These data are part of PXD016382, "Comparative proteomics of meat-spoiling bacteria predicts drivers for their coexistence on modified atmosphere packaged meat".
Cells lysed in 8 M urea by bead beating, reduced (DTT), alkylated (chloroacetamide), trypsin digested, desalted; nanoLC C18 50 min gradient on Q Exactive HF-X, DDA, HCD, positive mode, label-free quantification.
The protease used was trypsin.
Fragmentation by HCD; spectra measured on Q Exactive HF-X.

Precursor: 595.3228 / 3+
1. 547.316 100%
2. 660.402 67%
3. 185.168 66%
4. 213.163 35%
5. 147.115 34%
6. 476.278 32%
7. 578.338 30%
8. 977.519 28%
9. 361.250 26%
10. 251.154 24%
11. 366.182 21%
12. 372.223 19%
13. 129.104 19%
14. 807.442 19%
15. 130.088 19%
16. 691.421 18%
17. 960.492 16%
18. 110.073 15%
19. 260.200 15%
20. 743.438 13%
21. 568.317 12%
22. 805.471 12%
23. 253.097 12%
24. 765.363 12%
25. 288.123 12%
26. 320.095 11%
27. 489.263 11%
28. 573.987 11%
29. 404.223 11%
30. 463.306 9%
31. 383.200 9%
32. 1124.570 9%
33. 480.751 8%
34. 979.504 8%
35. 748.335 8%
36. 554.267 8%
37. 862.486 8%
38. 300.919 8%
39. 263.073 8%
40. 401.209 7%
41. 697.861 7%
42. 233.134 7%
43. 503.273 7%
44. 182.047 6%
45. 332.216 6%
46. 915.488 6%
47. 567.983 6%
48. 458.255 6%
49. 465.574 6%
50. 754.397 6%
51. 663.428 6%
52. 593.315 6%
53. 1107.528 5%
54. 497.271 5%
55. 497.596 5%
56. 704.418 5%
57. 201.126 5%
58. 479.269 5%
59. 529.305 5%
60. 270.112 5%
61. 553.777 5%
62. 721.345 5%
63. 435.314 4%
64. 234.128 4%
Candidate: LVLHDINGDM(ox)LADTLK
Confidence: very high, 99%
Alternatives: nothing close
Chemical formula: C77H130N20O26S | Calculated monoisotopic mass: 1782.9186 Da | Mass error: +15.7 ppm | Matched intensity: 84% | Backbone bonds with an ion: 13 of 15 | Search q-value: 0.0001 | Measured neutral mass: 1782.947 Da
Assigned peaks:
ion	m/z
y5	547.316
y6	660.402
a2	185.168
b2	213.163
y1	147.115
y4	476.278
b5	578.338
b9	977.519
y3	361.250
int. LH	251.154
int. LHD	366.182
y7-CH4SO++	372.223
y1-H2O	129.104
y7	807.442
y1-NH3	130.088
b6	691.421
b9-NH3	960.492
immonium H	110.073
y2	260.200
y7-CH4SO	743.438
b7	805.471
int. HD	253.097
int. ADT	288.123
int. GDM(ox)	320.095
b9++	489.263
p-CH4SO+++	573.987
y7++	404.223
b4	463.306
b9-NH3++	480.751
b10-NH3++	554.267
b8	862.486
int. DM(ox)	263.073
int. LADT	401.209
y9-CH4SO	915.488
a6	663.428
b10-NH3	1107.528
int. LHDI	479.269
y5-H2O	529.305
int. ADT-H2O	270.112
b10-H2O++	553.777
y13-NH3++	721.345
a4	435.314